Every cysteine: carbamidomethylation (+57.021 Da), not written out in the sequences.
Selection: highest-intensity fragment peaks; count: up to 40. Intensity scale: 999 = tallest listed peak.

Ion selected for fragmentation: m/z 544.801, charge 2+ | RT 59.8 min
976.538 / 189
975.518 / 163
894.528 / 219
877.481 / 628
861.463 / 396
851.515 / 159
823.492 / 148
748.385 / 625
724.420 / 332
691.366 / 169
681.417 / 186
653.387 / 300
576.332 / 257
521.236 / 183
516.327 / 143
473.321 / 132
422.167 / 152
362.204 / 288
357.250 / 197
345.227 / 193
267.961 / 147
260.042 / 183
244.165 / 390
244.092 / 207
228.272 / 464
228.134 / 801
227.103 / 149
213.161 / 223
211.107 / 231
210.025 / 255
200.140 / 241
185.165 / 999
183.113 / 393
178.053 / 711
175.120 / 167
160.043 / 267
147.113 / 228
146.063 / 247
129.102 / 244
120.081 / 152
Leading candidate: LNLGDTLSQK - secure, 99%
PTMs: none
Calculated mass: 1087.5873 Da
Share of listed intensity explained: 31%
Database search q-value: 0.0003
Precursor neutral mass: 1087.587 Da
Annotated peaks:
129.102	y1-H2O
147.113	y1
200.140	a2
211.107	b2-NH3
228.134	b2
362.204	y3
576.332	y5
691.366	y6
748.385	y7
861.463	y8
975.518	y9

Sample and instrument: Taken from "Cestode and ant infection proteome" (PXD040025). Sample species: Temnothorax nylanderi. Proteins were subjected to digestion with trypsin. The mass spectrometer used was Q Exactive HF, with HCD as the fragmentation method.